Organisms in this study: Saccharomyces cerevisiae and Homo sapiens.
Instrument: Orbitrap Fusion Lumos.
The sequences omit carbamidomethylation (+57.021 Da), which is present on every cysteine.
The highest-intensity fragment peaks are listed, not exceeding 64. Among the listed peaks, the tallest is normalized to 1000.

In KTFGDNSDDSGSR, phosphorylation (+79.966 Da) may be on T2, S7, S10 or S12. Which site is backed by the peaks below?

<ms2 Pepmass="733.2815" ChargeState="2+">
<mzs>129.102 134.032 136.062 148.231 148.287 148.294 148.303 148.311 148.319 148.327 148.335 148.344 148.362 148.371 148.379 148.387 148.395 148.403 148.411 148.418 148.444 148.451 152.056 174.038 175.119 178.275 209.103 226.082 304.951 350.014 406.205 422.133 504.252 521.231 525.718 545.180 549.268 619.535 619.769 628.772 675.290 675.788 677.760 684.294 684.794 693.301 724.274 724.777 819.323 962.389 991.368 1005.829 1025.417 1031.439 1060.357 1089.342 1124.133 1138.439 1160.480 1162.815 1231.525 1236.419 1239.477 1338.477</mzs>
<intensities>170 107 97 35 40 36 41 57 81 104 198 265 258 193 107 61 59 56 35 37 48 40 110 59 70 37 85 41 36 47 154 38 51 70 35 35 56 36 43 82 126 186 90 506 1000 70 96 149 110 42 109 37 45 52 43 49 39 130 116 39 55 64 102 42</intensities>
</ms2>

The location is S7: KTFGDNS[+79.9663]DDSGSR. Compatible with y4 at 406.205, y5 at 521.231 and b9 at 1060.357: S7. Not compatible: S10. With the modification on S7 there is a fit to b5 at 549.268, y10 at 1089.342 and y11 at 1236.419; with it on T2 there is not. The site that agrees with y4 at 406.205, y5 at 521.231 and b9 at 1060.357 is S7 and not S12.

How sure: near certain
Annotated peaks:
175.12,y1
406.21,y4
521.23,y5
545.18,y10++
549.27,b5
684.29,p-H3PO4++
724.27,p-H2O++
724.78,p-NH3++
819.32,y8-H3PO4
962.39,b9-H3PO4
991.37,y10-H3PO4
1060.36,b9
1089.34,y10
1138.44,y11-H3PO4
1236.42,y11
1239.48,y12-H3PO4